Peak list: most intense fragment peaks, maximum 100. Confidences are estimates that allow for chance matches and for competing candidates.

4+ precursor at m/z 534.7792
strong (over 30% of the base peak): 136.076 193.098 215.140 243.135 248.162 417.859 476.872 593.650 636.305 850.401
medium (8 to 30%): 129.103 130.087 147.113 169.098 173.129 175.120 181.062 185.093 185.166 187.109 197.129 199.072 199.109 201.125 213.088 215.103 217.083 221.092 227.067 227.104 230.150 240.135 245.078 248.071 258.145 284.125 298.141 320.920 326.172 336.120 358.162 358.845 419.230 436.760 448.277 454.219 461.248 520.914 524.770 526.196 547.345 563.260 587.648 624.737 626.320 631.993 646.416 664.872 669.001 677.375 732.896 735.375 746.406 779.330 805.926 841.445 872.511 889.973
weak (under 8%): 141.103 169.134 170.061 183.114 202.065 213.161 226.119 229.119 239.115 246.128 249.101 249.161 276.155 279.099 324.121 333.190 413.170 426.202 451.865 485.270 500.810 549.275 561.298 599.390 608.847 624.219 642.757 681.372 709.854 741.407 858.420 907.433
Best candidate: LEDPAEQHTDKPEVVSITK
Estimated confidence: confident, 99%
PTMs: none
Formula: C92H150N24O34
Monoisotopic mass: 2135.0746 Da
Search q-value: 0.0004
Protein: Saccharopine dehydrogenase-like C-terminal domain-containing protein (MGAL_10B000872, A0A8B6G851)
Protein positions: 61-79
Organism: Mytilus galloprovincialis
Marked peaks:
* 129.103 = y1-18
* 130.087 = y1-17
* 147.113 = y1
* 215.140 = a2
* 230.150 = y2-18
* 243.135 = b2
* 248.162 = y2
* 284.125 = internal DPA
* 298.141 = internal PAE
* 326.172 = internal PEV
* 358.162 = b3
* 413.170 = internal EDPA
* 426.202 = internal PAEQ
* 436.760 = y8^2
* 448.277 = y4
* 500.810 = y9^2
* 547.345 = y5
* 561.298 = y15^3
* 563.260 = internal PAEQH
* 593.650 = y16^3
* 608.847 = y11^2
* 631.993 = y17^3
* 646.416 = y6
* 677.375 = y12^2
* 732.896 = y13-17^2
* 741.407 = y13^2
* 805.926 = y14^2
* 841.445 = y15^2
* 872.511 = y8
* 889.973 = y16^2

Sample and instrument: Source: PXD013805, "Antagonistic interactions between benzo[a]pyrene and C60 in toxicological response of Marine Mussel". Organism(s): Mytilus galloprovincialis. Marine mussels were exposed for 3 days to benzo[a]pyrene, fullerene (nC60) or mixtures of benzo[a]pyrene with 1 mg/L nC60, against a DMSO vehicle control, to study the interaction of the two contaminants. Label-free shotgun proteomics of digestive gland tissue (3 pooled mussels per replicate) was used alongside DNA damage biomarkers and chemical uptake measurements. Recorded for this sample: material: digestive gland. Protein digestion was performed with trypsin. Source instrument: LTQ Orbitrap Velos.